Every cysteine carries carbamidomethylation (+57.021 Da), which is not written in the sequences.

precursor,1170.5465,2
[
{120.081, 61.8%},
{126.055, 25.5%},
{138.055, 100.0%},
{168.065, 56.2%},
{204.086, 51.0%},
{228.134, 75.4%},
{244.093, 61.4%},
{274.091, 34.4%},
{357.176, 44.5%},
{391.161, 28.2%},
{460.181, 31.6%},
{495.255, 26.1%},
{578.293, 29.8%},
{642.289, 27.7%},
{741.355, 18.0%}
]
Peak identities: y4 at 495.255, y5 +M(ox) at 642.289, y6 +V at 741.355, y10^2 at 578.293, b2 +IN at 228.134, b3 +E at 357.176, internal NE at 244.093, internal NEF at 391.161, Imm-F at 120.081
ID: INEFSISSFCTVVDVM(ox)NFSK
Chance of being right: 0.90
Mods: oxidation on M16; Theoretical neutral mass: 2339.0814 Da; Explained intensity: 56%; Backbone bonds with an ion: 6 of 19; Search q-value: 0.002; Protein: Fibromodulin (FMOD, A2Q126); Position in protein: 325-344; Protein's organism: Equus caballus; Neutral mass: 2339.078 Da

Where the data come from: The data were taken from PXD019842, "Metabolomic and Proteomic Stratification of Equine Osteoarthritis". The sample is from Equus caballus. The sample: material: synovial fluid; extract: ProteoMiner depleted. The protease here was trypsin. Acquisition was done on Q Exactive.